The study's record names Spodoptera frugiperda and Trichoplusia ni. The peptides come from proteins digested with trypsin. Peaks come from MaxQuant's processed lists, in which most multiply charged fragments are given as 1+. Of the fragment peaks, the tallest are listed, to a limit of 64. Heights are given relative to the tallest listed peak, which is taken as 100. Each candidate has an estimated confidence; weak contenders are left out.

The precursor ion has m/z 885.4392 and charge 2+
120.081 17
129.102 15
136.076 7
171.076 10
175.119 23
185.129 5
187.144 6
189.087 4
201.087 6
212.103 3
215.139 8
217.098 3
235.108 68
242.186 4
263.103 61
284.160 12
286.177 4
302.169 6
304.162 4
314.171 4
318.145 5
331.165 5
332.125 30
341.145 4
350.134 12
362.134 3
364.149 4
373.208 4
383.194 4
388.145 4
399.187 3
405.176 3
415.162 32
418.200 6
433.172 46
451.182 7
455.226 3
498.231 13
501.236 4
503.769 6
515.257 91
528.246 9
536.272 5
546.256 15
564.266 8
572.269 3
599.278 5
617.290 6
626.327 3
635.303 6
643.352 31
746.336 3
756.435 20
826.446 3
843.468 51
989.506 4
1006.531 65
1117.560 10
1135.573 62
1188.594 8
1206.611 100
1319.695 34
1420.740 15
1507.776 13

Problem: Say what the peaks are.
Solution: {"y1 +R": 175.12, "y2 +E": 304.16, "y3 +N": 418.20, "y4 +P": 515.26, "y5 +K": 643.35, "y6 +L": 756.44, "y7 +S": 843.47, "y8 +Y": 1006.53, "y8++": 503.77, "y9 +E": 1135.57, "y10 +A": 1206.61, "y11 +L": 1319.70, "y12 +T": 1420.74, "y13 +S": 1507.78, "b2 +DF": 263.10, "b3 +S": 350.13, "b4 +T": 451.18, "b5 +L": 564.27, "b6 +A": 635.30, "y4-NH3": 498.23, "y5-NH3": 626.33, "y7-NH3": 826.45, "y8-NH3": 989.51, "y9-H2O": 1117.56, "y10-H2O": 1188.59, "b3-H2O": 332.13, "b4-H2O": 433.17, "b5-H2O": 546.26, "b6-H2O": 617.29, "b7-H2O": 746.34, "a2": 235.11, "a5": 536.27, "internal ST-H2O": 171.08, "internal LA": 185.13, "internal TL-CO": 187.14, "internal ST": 189.09, "internal AE": 201.09, "internal PN": 212.10, "internal TL": 215.14, "internal LK": 242.19, "internal STL-H2O": 284.16, "internal TLA": 286.18, "internal STL": 302.17, "internal LAE": 314.17, "internal PNE": 341.15, "internal AEY": 364.15, "internal STLA": 373.21, "imm F": 120.08, "imm Y": 136.08}

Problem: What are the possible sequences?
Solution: DFSTLAEYSLKPNER
Conf.: confident

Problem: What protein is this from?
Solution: Uncharacterized protein LOC118276642 (LOC118276642, A0A9R0DYB3, Spodoptera frugiperda), residues 547 to 561.